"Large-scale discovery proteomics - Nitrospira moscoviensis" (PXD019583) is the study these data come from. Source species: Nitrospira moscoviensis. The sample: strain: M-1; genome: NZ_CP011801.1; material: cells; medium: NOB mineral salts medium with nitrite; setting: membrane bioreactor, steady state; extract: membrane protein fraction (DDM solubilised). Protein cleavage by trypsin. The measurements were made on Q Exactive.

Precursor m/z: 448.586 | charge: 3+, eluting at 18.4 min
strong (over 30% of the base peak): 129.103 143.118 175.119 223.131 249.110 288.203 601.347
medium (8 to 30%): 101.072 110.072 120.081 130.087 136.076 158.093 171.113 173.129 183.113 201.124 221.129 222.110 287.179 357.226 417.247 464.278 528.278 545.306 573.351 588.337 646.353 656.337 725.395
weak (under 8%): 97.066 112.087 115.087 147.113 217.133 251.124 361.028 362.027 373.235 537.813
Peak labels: imm(Q) at 101.072, imm(R-NH3) at 112.087, imm(F) at 120.081, y(1)-NH3 at 158.093, a(2) at 173.129, y(1) at 175.119, b(2)-H2O at 183.113, b(2) at 201.124, y(2) at 288.203, b(3) at 357.226, y(3) at 417.247, y(4)-NH3 at 528.278, y(4) at 545.306, a(5) at 573.351, b(5) at 601.347, y(5) at 646.353, y(6)-H2O at 725.395
Match: SLRPFPTQELR
Chance of being right: 0.99
Molecular formula: C60H98N18O17 | Bonds covered: 8 of 10 | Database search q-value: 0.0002 | Source protein: Pyruvate:ferredoxin oxidoreductase alpha subunit (forA, A0A0K2G835) | Residues the ladder does not order: S1-L2, P4-F5